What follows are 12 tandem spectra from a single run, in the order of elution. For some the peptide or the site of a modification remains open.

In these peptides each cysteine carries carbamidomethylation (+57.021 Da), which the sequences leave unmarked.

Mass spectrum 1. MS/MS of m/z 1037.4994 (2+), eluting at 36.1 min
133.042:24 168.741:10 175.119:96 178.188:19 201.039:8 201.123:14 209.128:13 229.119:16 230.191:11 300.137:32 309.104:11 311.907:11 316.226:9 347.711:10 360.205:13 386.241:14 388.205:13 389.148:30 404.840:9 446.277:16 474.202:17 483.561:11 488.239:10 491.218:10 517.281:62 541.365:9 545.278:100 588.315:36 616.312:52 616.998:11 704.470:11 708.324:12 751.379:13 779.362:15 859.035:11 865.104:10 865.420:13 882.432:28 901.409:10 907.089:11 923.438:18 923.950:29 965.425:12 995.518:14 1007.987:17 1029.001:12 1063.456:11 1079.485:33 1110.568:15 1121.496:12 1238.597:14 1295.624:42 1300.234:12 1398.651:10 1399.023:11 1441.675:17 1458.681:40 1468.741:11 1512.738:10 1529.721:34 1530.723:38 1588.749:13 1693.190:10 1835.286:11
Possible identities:
  VECK(me2)AYGENIGYSEK(me2)DR (prob. 90%)
PTMs: dimethylation on K4 and dimethylation on K15
Elemental formula: C89H140N24O31S
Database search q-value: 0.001
Observed mass: 2072.984 Da
Order not shown by the fragments: V1-E2, G11-E14, K15-D16
Ion assignments: {"y1": 175.119, "y3": 446.277, "y7": 882.432, "y8": 995.518, "y10": 1238.597, "y11": 1295.624, "y12": 1458.681, "y13": 1529.721, "y15^2": 923.438, "b2": 229.119, "b3": 389.148, "b4": 545.278, "b5": 616.312, "b6": 779.362, "b8": 965.425, "b9": 1079.485, "y12-17": 1441.675, "a2": 201.123, "a4": 517.281, "a5": 588.315, "a6": 751.379, "precursor-17^2": 1029.001, "imm(C(cam))": 133.042, "y13 13C": 1530.723}

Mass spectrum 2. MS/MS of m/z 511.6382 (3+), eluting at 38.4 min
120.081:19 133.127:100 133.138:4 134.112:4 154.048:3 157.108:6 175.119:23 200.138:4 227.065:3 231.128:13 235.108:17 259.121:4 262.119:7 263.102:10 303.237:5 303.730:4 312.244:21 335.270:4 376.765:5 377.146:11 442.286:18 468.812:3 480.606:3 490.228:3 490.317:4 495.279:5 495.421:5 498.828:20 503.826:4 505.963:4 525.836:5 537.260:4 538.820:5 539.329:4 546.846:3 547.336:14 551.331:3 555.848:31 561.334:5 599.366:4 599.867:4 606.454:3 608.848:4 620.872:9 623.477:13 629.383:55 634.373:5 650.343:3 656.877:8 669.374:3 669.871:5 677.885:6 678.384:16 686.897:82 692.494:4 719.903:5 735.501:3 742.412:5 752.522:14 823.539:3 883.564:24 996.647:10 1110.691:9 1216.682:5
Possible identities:
  (me2+4)-QDFNLMEQK(me2+4)K(me2+4)R (prob. 90%)
PTMs: a deuterated dimethyl label on the N-terminus, a deuterated dimethyl label on K9 and a deuterated dimethyl label on K10
Elemental formula: C67H101[2H]12N19O19S
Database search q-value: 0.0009
Observed mass: 1531.893 Da
Order not shown by the fragments: none
Ion assignments: {"y1": 175.119, "y2": 335.270, "y3": 495.421, "y4": 623.477, "y4^2": 312.244, "y5": 752.522, "y5^2": 376.765, "y6": 883.564, "y6^2": 442.286, "y7": 996.647, "y7^2": 498.828, "y8": 1110.691, "y8^2": 555.848, "y9^2": 629.383, "y10^2": 686.897, "b4": 537.260, "b5": 650.343, "y1-18": 157.108, "y4-17": 606.454, "y4-17^2": 303.730, "y5-17": 735.501, "y7-17^2": 490.317, "y8-18^2": 546.846, "y8-17^2": 547.336, "y9-17^2": 620.872, "y10-18^2": 677.885, "y10-17^2": 678.384, "b2-17": 259.121, "a1": 133.127, "precursor-17^3": 505.963, "int. DF-28": 235.108, "int. FN": 262.119, "int. DF": 263.102, "int. DFN": 377.146, "int. DFNL": 490.228, "imm(F)": 120.081}

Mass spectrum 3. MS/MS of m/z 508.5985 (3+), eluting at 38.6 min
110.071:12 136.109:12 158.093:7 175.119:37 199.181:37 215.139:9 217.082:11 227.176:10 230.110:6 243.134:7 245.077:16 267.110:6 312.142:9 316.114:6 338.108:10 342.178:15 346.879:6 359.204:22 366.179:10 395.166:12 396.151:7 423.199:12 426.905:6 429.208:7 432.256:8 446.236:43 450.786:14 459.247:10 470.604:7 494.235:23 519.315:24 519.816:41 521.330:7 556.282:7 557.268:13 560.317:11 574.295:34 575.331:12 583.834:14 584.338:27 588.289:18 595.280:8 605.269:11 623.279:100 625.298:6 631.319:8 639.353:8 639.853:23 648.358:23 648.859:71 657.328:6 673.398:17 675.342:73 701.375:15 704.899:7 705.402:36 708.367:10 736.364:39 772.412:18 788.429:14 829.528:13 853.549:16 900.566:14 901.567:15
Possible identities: no reliable match
Observed mass: 1522.774 Da

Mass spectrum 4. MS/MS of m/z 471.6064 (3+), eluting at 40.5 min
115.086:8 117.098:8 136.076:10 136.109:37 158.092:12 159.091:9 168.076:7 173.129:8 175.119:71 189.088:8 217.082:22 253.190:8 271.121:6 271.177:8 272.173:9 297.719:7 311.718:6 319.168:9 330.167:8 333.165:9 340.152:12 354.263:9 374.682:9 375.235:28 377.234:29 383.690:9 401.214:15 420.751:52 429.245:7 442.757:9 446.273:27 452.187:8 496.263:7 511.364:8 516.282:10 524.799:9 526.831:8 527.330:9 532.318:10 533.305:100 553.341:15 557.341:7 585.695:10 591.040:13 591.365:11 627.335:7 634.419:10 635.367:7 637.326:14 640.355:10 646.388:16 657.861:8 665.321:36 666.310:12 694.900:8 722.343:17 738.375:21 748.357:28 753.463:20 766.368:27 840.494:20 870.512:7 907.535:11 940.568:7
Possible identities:
  (me2+4)-TSEGVCLAVEK(me2+4)R (prob. 40%)
  LLGAMSPPSLGTLR (prob. 20%)
Observed mass: 1411.797 Da
Ion assignments for the leading candidate: {"y1": 175.119, "y5": 634.419, "y7": 907.535, "y9^2": 532.318, "y11^2": 640.355, "b6": 666.310, "y1-17": 158.092}

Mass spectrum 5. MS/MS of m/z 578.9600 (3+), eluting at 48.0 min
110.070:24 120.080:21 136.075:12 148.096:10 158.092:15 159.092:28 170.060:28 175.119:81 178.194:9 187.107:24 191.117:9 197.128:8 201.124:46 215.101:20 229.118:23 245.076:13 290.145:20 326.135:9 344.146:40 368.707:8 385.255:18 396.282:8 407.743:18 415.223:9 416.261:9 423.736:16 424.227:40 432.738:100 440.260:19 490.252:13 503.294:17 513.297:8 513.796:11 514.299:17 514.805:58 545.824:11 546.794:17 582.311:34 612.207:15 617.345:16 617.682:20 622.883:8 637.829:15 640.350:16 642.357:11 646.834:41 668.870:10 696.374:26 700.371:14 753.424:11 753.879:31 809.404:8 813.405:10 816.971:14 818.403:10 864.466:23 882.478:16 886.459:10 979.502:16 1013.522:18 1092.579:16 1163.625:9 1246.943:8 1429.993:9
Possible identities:
  VEDVEALDQK(me2)GYNAR (prob. 80%)
Observed mass: 1733.858 Da
Ion assignments: {"y1": 175.119, "y6^2": 368.707, "y7": 864.466, "y7^2": 432.738, "y8": 979.502, "y8^2": 490.252, "y9": 1092.579, "y9^2": 546.794, "y10": 1163.625, "y10^2": 582.311, "y11^2": 646.834, "y12^2": 696.374, "y13^2": 753.879, "y14^2": 818.403, "b2": 229.118, "b3": 344.146, "y1-17": 158.092, "y7-17^2": 424.227, "y11-18^2": 637.829, "y14-18^2": 809.404, "b3-18": 326.135, "a2": 201.124, "int. DV-28": 187.107, "int. DV": 215.101, "int. ED": 245.076, "imm(Y)": 136.075}

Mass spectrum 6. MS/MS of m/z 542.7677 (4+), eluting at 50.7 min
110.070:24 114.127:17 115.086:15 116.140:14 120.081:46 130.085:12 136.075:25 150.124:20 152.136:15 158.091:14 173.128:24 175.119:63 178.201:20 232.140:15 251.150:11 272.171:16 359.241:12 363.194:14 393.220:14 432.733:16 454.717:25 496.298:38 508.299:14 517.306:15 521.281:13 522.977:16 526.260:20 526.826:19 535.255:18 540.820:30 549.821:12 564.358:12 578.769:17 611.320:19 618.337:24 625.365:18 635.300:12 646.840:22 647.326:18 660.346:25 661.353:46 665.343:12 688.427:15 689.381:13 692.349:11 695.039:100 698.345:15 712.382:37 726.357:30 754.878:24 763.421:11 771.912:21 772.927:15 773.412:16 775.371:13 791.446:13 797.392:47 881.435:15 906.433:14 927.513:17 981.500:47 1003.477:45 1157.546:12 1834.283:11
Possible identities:
  (me2)-NLHQSGFSLSGSQADDHIAR (prob. 90%)
PTMs: dimethylation on the N-terminus
Elemental formula: C91H142N30O32
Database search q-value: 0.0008
Observed mass: 2167.042 Da
Order not shown by the fragments: N1-H3, S5-G6, F7-L9, G11-Q13, I18-A19
Ion assignments: {"y1": 175.119, "y3": 359.241, "y4": 496.298, "y5": 611.320, "y6": 726.357, "y7": 797.392, "y10^2": 535.255, "y11^2": 578.769, "b3": 393.220, "b4": 521.281, "b6": 665.343, "y1-17": 158.091, "y8-17^2": 454.717, "b6-18": 647.326, "b8-18": 881.435, "a1": 115.086, "imm(H)": 110.070, "imm(F)": 120.081}

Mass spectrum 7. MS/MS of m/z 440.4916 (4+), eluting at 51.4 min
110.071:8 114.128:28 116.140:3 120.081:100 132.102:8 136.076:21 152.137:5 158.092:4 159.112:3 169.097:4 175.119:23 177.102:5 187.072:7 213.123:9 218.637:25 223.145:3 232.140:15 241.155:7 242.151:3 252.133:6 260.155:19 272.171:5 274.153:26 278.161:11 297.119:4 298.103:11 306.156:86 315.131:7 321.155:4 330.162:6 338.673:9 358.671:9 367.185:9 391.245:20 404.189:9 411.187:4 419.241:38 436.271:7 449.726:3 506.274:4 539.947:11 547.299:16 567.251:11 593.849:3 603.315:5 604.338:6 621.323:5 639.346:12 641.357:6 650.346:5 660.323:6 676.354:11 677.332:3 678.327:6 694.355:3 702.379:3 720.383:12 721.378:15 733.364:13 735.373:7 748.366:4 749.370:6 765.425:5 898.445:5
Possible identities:
  (me2)-LTK(me2)EFSVYMTK(me2)DGR (prob. 60%)
Observed mass: 1757.937 Da
Ion assignments: {"y1": 175.119, "y2": 232.140, "y5": 604.338, "y6": 735.373, "y7": 898.445, "y7^2": 449.726, "y13^3": 539.947, "y1-17": 158.092, "a1": 114.128, "imm(F)": 120.081, "imm(Y)": 136.076}

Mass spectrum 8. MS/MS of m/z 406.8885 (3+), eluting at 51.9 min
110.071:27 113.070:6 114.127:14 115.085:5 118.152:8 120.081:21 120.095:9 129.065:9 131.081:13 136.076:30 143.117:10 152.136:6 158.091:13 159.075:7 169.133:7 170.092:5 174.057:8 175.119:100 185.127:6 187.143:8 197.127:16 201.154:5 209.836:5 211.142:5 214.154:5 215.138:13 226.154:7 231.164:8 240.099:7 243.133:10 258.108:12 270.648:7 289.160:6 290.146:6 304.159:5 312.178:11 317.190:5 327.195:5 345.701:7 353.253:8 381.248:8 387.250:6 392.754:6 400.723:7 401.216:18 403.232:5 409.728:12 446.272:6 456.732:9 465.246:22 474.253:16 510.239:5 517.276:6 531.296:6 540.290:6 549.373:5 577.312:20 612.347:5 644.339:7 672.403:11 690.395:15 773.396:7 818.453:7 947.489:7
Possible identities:
  GTLEQIMK(me2)DR (prob. 90%)
PTMs: dimethylation on K8
Elemental formula: C51H91N15O17S
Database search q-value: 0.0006
Observed mass: 1217.644 Da
Order not shown by the fragments: G1-T2
Ion assignments: {"y1": 175.119, "y2": 290.146, "y3": 446.272, "y4": 577.312, "y4^2": 289.160, "y5": 690.395, "y5^2": 345.701, "y6": 818.453, "y6^2": 409.728, "y7": 947.489, "y7^2": 474.253, "b2": 159.075, "y1-17": 158.091, "y6-18^2": 400.723, "y7-18^2": 465.246, "a2": 131.081, "precursor-17^3": 401.216, "int. TL-28": 187.143, "int. TL-18": 197.127, "int. TL": 215.138, "int. EQ-18": 240.099, "int. LE": 243.133, "int. EQ": 258.108}

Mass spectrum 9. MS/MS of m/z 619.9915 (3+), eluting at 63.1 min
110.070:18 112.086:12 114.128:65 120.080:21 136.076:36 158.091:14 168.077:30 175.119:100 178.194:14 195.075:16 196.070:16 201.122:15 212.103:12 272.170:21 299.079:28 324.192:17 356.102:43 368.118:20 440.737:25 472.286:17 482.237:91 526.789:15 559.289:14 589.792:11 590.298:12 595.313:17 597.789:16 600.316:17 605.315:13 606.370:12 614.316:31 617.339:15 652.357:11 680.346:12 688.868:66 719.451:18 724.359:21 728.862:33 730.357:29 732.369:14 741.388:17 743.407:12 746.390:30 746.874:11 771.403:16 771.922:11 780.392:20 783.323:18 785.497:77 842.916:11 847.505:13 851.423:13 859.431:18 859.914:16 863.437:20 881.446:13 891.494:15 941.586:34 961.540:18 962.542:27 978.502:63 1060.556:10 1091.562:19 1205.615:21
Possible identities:
  RN(-nh3)LDIERPTYTNLNR (prob. 70%)
Observed mass: 1856.953 Da
Ion assignments: {"y1": 175.119, "y5": 617.339, "y6": 780.392, "y7": 881.446, "y8": 978.502, "y11^2": 688.868, "y12^2": 746.390, "y14^2": 851.423, "b4": 482.237, "b5": 595.313, "b6": 724.359, "b7^2": 440.737, "b12^2": 728.862, "y1-17": 158.091, "y5-17": 600.316, "y9-17^2": 559.289, "y11-17^2": 680.346, "y14-17^2": 842.916, "b7-17": 863.437, "b9-18": 1060.556, "precursor-17^3": 614.316, "imm(R-17)": 112.086, "imm(Y)": 136.076}

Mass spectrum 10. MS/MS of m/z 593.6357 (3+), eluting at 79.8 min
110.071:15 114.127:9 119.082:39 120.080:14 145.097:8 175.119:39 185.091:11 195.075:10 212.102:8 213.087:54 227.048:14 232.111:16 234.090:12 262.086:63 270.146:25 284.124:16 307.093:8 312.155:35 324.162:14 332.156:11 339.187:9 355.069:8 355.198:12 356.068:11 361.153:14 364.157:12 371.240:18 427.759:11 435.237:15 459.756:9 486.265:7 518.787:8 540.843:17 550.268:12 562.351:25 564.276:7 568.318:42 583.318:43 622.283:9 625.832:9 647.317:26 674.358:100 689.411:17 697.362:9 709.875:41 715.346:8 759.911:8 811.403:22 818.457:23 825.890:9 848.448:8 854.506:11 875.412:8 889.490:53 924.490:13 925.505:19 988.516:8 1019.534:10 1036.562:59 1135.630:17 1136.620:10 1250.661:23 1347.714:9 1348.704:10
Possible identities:
  TCVAPDVFAENMK(me2)LR (prob. 80%)
Observed mass: 1777.885 Da
Ion assignments: {"y1": 175.119, "y5": 689.411, "y6": 818.457, "y7": 889.490, "y8": 1036.562, "y8^2": 518.787, "y9": 1135.630, "y9^2": 568.318, "y10": 1250.661, "y10^2": 625.832, "y11": 1347.714, "y11^2": 674.358, "y12^2": 709.875, "b2": 262.086, "b3": 361.153, "y8-17": 1019.534, "a2": 234.090, "int. PD-28": 185.091, "int. PD": 213.087, "int. APD": 284.124, "int. PDV": 312.155, "imm(F)": 120.080}

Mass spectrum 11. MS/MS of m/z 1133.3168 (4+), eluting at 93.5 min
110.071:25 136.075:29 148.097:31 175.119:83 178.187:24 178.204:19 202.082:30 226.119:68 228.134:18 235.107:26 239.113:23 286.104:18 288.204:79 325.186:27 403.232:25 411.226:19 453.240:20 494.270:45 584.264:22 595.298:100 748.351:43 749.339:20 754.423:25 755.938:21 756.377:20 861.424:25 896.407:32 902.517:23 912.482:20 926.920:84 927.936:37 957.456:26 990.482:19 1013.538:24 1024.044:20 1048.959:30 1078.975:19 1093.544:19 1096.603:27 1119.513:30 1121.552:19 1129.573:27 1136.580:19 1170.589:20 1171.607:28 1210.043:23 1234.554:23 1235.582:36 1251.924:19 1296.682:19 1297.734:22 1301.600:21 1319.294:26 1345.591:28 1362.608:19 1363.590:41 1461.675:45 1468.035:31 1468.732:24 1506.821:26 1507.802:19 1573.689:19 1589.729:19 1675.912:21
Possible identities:
  (me2+4)-VSGGFPEDSSK(me2+4)EK(me2+4)NLVSWESQTQPQVQVQDEEITEDDLR (prob. 40%)
Observed mass: 4529.238 Da
Ion assignments: {"y1": 175.119, "y2": 288.204, "y3": 403.232, "y6": 748.351, "y7": 861.424, "y8": 990.482, "y9": 1119.513, "y10": 1234.554, "y11": 1362.608, "y12": 1461.675, "y13": 1589.729, "y16^2": 957.456, "y11-17": 1345.591, "y21-17^2": 1235.582, "int. SGG": 202.082, "int. PQV": 325.186}

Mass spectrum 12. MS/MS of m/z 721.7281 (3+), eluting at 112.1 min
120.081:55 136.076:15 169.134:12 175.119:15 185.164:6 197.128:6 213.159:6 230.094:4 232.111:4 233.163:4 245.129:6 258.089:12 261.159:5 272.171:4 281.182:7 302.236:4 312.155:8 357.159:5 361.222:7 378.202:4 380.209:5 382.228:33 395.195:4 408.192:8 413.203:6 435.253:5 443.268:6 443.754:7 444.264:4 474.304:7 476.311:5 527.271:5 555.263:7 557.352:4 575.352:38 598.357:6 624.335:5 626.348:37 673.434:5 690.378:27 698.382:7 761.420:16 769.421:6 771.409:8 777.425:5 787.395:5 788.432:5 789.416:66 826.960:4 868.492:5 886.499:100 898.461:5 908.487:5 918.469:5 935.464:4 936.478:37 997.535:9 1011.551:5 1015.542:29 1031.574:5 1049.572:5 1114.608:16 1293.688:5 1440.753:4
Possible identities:
  (me2+4)-TFTPFYFLVEPVDTLSVR (prob. 90%)
PTMs: a deuterated dimethyl label on the N-terminus
Elemental formula: C105H151[2H]4N21O28
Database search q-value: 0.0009
Observed mass: 2162.162 Da
Order not shown by the fragments: T1-F2, P4-F5, P11-V12, S16-V17
Ion assignments: {"y1": 175.119, "y3": 361.222, "y4": 474.304, "y5": 575.352, "y6": 690.378, "y8": 886.499, "y8^2": 443.754, "y9": 1015.542, "y10": 1114.608, "y13^2": 769.421, "b2": 281.182, "b3": 382.228, "b5": 626.348, "b6": 789.416, "b7": 936.478, "b8": 1049.572, "y8-18": 868.492, "y9-18": 997.535, "b6-18": 771.409, "b7-18": 918.469, "a5": 598.357, "a6": 761.420, "a7": 908.487, "int. PV-28": 169.134, "int. LV-28": 185.164, "int. PV": 197.128, "int. LV": 213.159, "int. FL-28": 233.163, "int. PF": 245.129, "int. FL": 261.159, "int. PVD": 312.155, "int. PFY": 408.192, "int. PVDT": 413.203, "int. PFYF": 555.263, "imm(F)": 120.081, "imm(Y)": 136.076}

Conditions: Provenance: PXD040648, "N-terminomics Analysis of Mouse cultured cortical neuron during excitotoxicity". The biological source of the sample is Mus musculus. Recorded for this sample: strain: C57BL/6; material: primary cortical neurons (embryonic, 7 days in vitro); medium: neurobasal medium with B27; extract: N-terminal peptide enrichment (TAILS); fraction: fraction 2. The proteins had been digested by trypsin. Acquired on LTQ Orbitrap with HCD.